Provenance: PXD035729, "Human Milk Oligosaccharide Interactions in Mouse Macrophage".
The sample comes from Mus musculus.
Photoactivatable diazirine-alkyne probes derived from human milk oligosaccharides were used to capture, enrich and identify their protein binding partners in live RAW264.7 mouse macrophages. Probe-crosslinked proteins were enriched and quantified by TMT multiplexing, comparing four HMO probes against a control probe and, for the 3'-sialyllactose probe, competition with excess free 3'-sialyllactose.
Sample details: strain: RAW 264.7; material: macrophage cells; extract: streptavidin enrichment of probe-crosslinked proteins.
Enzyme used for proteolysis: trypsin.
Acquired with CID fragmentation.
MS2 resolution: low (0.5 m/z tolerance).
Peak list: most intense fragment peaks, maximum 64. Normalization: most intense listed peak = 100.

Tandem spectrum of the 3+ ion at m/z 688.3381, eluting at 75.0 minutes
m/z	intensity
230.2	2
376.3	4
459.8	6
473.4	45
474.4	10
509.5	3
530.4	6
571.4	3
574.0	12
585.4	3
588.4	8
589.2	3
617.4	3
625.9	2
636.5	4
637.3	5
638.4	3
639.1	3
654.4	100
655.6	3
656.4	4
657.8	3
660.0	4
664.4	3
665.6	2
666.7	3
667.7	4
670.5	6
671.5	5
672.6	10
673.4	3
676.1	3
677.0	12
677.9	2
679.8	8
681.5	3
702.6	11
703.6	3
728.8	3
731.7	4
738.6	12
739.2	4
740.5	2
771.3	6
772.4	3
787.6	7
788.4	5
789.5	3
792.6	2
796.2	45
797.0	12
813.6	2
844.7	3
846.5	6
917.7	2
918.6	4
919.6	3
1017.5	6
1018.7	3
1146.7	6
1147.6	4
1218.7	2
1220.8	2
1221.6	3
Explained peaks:
376.3  y1
473.4  y2
588.4  y3
702.6  y4
917.7  y6
585.4  b4
771.3  b5
1017.5  b7
574.0  b8^2
617.4  b9^2
738.6  b11^2
796.2  b12^2
571.4  y3-NH3
672.6  b10-H2O^2
474.4  y2 M+1
589.2  y3 M+1
703.6  y4 M+1
772.4  b5 M+1
1018.7  b7 M+1
Best match: HFHYWFVESQNDPK(tmt) - high, 99%
Modifications: a TMT 6/10/11-plex tag on K14; Chemical formula: C95[13C]4H132N23[15N]O25; Intensity explained: 41%; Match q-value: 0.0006; Taxon: Mus musculus; Residues the ladder does not order: H1-Y4, F6-V7